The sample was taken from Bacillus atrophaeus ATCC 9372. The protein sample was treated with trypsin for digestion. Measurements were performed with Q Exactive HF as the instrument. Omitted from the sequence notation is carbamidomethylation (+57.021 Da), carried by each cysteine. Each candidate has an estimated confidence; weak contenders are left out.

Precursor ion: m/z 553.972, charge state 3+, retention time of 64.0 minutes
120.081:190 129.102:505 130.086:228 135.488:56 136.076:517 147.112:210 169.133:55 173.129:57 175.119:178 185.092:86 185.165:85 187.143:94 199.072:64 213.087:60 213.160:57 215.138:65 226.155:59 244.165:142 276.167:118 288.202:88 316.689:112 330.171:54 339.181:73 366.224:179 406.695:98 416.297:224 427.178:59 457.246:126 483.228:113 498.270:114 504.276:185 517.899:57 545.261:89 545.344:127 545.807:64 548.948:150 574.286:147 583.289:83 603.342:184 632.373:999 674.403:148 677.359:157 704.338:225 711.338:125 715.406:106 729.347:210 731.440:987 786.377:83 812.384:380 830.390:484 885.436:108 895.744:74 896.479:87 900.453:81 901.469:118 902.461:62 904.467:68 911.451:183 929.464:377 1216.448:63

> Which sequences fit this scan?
{"ETNRIDTVVSELRK": "near certain"}

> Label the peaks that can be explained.
y1-H2O 129.10 | y1-NH3 130.09 | y1 147.11 | b2-H2O 213.09 | y5^2 316.69 | y6^2 366.22 | b7-H2O^2 406.70 | y3 416.30 | b4-H2O 483.23 | y4 545.34 | y5 632.37 | b6-H2O 711.34 | y12^2 715.41 | b6 729.35 | y6 731.44 | b7-H2O 812.38 | b7 830.39 | a8 901.47 | b8-H2O 911.45 | b8 929.46

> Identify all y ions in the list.
y1, y3, y4, y5, y6 and y12.

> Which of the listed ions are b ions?
b6, b7 and b8.

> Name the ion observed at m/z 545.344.
That's y4 at m/z 545.344, in other words the last 4 residues (ELRK), charge 1+.